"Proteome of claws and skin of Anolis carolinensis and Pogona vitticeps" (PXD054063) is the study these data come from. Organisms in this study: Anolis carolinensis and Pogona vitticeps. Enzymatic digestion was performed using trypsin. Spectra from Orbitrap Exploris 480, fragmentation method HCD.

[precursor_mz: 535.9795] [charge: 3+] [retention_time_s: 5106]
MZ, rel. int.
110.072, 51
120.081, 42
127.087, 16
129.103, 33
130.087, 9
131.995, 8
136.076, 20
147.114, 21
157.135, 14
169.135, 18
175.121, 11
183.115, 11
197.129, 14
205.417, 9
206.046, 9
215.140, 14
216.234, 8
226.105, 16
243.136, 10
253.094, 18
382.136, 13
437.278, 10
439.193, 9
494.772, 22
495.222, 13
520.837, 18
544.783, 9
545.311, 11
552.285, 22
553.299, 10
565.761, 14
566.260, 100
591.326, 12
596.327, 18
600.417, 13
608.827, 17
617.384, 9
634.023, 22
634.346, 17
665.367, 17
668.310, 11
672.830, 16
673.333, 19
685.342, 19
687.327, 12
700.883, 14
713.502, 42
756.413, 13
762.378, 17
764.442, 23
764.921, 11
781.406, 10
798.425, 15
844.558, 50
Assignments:
  566.26 b5
  110.07 imm(H)
  844.56 y7
  713.50 y6
  129.10 y1-H2O
  147.11 y1
  253.09 b2
  520.84 y9 2+
  762.38 b7
  600.42 y5
  382.14 b3
  495.22 b4
  130.09 y1-NH3
Interpretation: HDELAPVMLLRLAK
Probability correct: 0.99
Mods: none
Theoretical neutral mass: 1604.9072 Da
Share of listed intensity explained: 40%
Source protein: Alpha-fetoprotein-like (LOC110089918, A0A6J0V7Y0)
Neutral mass: 1604.917 Da
Order not shown by the fragments: H1-D2, P6-V7, L10-A13